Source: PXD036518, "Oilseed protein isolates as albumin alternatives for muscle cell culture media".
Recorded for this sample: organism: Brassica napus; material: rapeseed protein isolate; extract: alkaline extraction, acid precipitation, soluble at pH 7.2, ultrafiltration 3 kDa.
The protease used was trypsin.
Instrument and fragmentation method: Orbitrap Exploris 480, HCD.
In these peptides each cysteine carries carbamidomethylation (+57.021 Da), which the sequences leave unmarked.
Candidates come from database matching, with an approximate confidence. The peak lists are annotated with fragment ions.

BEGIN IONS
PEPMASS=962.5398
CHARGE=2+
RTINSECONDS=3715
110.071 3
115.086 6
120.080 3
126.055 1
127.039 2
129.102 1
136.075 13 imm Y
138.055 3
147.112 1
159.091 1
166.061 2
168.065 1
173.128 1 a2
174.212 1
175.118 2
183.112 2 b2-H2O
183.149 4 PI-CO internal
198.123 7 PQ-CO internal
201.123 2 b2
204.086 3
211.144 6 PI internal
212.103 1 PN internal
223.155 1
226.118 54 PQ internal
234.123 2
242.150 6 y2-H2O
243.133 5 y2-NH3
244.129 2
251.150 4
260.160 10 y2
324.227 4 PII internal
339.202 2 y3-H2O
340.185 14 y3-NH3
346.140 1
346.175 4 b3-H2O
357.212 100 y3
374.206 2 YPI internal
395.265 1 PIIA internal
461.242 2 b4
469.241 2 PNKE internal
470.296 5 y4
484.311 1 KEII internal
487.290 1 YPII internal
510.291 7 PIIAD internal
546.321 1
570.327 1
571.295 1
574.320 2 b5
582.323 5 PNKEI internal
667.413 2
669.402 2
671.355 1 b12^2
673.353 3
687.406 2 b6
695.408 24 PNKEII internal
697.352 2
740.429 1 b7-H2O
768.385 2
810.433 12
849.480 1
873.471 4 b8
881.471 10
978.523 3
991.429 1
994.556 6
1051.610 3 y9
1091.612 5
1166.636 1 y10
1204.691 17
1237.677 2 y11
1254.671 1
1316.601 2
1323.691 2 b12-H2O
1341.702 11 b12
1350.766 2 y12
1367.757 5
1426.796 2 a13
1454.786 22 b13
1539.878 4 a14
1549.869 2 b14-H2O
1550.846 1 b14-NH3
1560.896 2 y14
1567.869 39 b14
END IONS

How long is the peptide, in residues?
It has 17 residues.

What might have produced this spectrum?
VTYPIIADPNKEIIPQL
Conf.: 99%

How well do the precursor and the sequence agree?
The error is -3.5 ppm, given a calculated m/z of 962.5431.

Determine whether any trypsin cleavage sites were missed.
1, located after K11.

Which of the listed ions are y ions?
y2, y3, y4, y9, y10, y11, y12 and y14.

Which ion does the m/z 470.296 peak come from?
You are looking at y4 at m/z 470.296, which corresponds to the last 4 residues (IPQL), charge 1+.